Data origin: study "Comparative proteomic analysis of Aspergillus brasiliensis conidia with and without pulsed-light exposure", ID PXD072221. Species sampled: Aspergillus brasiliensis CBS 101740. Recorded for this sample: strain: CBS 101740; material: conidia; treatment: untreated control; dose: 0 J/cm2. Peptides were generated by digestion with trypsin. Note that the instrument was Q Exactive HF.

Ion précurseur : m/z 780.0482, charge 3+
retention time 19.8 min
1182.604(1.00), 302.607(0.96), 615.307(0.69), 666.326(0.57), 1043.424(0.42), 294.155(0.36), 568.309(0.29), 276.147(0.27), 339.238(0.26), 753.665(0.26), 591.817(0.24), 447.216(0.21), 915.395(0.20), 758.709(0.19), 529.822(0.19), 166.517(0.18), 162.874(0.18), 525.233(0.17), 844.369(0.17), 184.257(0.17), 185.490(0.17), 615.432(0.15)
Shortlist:
  GVHAM[+15.9949]GGM[+15.9949]AAQIPIKNDPAANDK, 0.90
Molecular formula: C97H160N30O33S2 | Monoisotopic mass: 2337.1206 Da | Precursor error: +0.9 ppm | Intensity explained: 59% | Bonds covered: 7 of 22 | Protein's organism: Aspergillus brasiliensis
Peaks accounted for: y4 = 447.216; y6 +PA = 615.307; y8 +ND = 844.369; y11 +PIK = 1182.604; y11++ = 591.817; b3 +GVH = 294.155; b10 = 915.395; b11 +Q = 1043.424; b3-H2O = 276.147; precursor-CH4SO+++ = 758.709; internal PIK = 339.238; internal PIKND = 568.309